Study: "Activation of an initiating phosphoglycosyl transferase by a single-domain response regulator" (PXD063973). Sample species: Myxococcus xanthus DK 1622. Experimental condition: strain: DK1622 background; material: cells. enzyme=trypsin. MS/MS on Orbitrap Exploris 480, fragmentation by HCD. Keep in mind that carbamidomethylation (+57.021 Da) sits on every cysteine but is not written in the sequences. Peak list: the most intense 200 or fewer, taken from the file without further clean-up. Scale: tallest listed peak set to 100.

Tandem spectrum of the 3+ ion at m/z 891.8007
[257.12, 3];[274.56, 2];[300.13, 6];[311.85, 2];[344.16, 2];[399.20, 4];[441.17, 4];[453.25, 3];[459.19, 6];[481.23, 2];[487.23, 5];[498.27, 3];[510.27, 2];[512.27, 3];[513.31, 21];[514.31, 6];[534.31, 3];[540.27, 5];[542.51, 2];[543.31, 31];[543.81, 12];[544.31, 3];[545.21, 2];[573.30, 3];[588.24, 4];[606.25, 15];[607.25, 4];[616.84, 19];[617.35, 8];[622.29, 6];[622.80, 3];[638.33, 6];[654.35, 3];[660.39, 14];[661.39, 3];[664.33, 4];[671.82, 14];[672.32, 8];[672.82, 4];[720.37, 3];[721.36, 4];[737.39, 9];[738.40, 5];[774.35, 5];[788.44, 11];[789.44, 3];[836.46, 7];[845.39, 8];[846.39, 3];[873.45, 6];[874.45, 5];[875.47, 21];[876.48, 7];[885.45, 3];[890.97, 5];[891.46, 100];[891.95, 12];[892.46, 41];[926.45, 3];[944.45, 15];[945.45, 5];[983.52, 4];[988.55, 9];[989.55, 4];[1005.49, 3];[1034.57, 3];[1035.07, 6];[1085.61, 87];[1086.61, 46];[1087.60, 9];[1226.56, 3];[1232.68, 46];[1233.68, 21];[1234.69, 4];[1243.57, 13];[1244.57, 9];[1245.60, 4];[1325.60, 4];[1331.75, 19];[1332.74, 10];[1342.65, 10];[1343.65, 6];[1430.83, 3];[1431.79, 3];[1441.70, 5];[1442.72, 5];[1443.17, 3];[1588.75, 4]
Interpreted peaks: {"1085.61": "y9", "1086.61": "y9 13C", "1232.68": "y10", "543.31": "y9^2", "513.31": "y4", "875.47": "y7", "1233.68": "y10 13C", "616.84": "y10^2", "1331.75": "y11", "944.45": "b10", "606.25": "b6", "660.39": "y5", "1243.57": "b13", "543.81": "y9^2 13C", "788.44": "y6", "1332.74": "y11 13C", "1342.65": "b14", "1244.57": "b13 13C", "988.55": "y8", "845.39": "b9", "617.35": "y10^2 13C", "876.48": "y7 13C", "300.13": "NGQ internal", "1035.07": "y19^2 13C", "1343.65": "b14 13C", "459.19": "b5", "514.31": "y4 13C", "1441.70": "b15", "945.45": "b10 13C", "774.35": "b8", "399.20": "VNGQ internal", "989.55": "y8 13C", "441.17": "b5-H2O", "1588.75": "b16", "607.25": "b6 13C", "1234.69": "y10 13C2", "1325.60": "b14-NH3", "588.24": "b6-H2O", "1430.83": "y12", "789.44": "y6 13C", "453.25": "PAAVN internal", "1034.57": "y19^2", "1226.56": "b13-NH3", "926.45": "b10-H2O", "846.39": "b9 13C", "573.30": "PLSQF internal", "661.39": "y5 13C", "544.31": "y9^2 13C2", "534.31": "y9-H2O^2", "257.12": "b3", "344.16": "b4", "510.27": "PAAVNG internal"}
Interpretation: AGQSDFPAAVNGQVVFPLSQFPQLR
Match probability: 0.99
Also possible: -
Monoisotopic mass: 2672.3711 Da; Mass error: +3.4 ppm; Intensity explained: 65%; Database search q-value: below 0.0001; Measured neutral mass: 2672.380 Da; Residues whose order the peaks leave open: A1-Q3, P7-A8, N11-Q13, P22-R25